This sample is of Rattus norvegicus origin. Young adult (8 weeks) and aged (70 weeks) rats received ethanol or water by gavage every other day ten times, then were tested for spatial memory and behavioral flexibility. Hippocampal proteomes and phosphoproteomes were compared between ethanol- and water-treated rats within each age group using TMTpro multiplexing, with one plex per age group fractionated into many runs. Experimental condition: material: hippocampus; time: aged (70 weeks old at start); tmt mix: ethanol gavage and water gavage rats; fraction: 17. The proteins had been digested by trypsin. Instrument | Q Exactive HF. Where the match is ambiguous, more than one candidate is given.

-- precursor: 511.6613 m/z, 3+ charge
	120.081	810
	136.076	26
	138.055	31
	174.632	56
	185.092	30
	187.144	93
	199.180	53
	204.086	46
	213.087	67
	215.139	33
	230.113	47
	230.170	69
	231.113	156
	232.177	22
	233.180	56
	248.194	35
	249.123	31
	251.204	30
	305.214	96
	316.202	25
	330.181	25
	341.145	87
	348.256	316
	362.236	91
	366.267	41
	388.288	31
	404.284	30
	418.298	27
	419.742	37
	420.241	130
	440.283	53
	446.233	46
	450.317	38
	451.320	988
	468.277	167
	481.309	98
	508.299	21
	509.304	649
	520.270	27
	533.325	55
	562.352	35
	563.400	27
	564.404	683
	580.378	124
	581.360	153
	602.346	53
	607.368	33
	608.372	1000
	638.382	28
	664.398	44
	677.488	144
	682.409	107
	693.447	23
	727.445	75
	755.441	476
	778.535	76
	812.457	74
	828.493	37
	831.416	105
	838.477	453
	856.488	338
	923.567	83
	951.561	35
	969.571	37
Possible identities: {"[TMTpro]-GFVFTLIK[TMTpro]": "almost certain, 99%"}
Molecular formula: C63[13C]14H123N11[15N]4O16
Explained intensity: 72%
Bonds covered: 7 of 7
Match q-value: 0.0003
Observed mass: 1531.962 Da
Interpreted peaks: 120.081 imm(F) | 187.144 internal-TL-CO | 215.139 internal-TL | 231.113 internal-FT-H2O | 249.123 internal-FT | 305.214 tag ion | 362.236 b1 | 451.320 y1 | 481.309 a2 | 509.304 b2 | 564.404 y2 | 580.378 a3 | 608.372 b3 | 677.488 y3 | 727.445 a4 | 755.441 b4 | 778.535 y4 | 828.493 a5 | 838.477 b5-H2O | 856.488 b5 | 951.561 b6-H2O | 969.571 b6